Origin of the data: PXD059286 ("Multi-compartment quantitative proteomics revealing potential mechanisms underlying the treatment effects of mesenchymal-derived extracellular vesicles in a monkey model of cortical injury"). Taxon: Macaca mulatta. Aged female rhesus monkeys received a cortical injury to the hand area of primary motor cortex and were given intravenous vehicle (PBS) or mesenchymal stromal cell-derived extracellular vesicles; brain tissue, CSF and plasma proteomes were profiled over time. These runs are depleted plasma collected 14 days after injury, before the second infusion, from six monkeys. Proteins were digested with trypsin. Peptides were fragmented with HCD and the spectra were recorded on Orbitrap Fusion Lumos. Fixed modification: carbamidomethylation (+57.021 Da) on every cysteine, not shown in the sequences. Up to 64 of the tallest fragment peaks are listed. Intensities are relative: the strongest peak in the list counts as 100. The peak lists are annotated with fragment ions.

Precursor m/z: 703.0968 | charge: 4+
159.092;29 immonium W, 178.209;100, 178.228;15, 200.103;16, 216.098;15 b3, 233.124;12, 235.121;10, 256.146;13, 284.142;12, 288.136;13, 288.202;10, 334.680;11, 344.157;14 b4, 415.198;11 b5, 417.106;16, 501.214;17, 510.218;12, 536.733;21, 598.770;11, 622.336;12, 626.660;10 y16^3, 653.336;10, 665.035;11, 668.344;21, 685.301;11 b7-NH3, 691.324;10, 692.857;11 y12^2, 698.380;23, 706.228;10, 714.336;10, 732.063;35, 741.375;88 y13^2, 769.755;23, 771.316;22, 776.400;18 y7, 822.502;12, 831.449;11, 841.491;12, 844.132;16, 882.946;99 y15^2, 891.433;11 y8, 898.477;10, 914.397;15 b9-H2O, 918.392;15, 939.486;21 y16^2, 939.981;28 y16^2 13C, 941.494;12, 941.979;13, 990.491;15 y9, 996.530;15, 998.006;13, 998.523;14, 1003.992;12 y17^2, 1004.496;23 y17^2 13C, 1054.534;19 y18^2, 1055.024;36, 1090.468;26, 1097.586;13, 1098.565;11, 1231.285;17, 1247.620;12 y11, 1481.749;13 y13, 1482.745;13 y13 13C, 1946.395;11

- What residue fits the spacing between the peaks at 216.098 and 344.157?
  gap=128.059; residue=glutamine (Q); residue mass=128.059

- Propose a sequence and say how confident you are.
  1. SGAQATWTELPWPHEKVDGALCVEK | 0.99

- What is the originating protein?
  Hemopexin (EGK_06541, G7NE15), residues 387 to 411 (other genes whose proteins hold it: 1).

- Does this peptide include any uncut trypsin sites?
  Yes; the enzyme missed 1, after K16.

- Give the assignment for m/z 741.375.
  m/z 741.375 corresponds to y13^2, i.e. the last 13 residues (PHEKVDGALCVEK), charge 2+.